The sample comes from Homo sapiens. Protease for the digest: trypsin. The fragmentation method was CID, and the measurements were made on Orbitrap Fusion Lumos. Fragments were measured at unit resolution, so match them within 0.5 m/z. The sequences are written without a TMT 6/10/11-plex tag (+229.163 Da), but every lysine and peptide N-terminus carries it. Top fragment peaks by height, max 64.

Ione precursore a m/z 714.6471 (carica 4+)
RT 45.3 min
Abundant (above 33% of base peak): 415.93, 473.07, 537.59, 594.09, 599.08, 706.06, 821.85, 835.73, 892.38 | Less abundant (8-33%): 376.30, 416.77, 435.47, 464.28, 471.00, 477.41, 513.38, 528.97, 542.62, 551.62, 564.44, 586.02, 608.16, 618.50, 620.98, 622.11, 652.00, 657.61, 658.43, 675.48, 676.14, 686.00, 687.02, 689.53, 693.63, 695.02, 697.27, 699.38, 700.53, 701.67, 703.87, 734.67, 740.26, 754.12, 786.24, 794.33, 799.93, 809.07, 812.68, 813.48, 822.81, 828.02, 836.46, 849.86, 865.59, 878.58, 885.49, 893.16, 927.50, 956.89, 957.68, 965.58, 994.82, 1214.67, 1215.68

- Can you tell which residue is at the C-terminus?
  That is lysine (K).

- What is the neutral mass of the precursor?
  Take the m/z, subtract 1.00728, multiply what remains by 4, and you get 2854.559 Da.

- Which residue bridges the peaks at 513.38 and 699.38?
  Delta = 186.00; match: tryptophan (W) (residue mass 186.08).

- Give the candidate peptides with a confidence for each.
  GIIWGEDTLM(+31.99)EYLENPKK 0.90

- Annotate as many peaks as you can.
  821.85 (y9++), 473.07 (y4++), 415.93 (y3++), 537.59 (y5++), 892.38 (b13++), 835.73 (b12++), 594.09 (y6++), 599.08 (b9-H2O++), 956.89 (b14++), 754.12 (b11++), 689.53 (b10++), 699.38 (b4), 376.30 (y1), 513.38 (b3), 608.16 (b9++), 1214.67 (b9), 885.49 (b6), 1215.68 (b9 M+1)

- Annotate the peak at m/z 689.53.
  m/z 689.53 is assigned as b10++, that is, the first 10 residues (GIIWGEDTLM), charge 2+.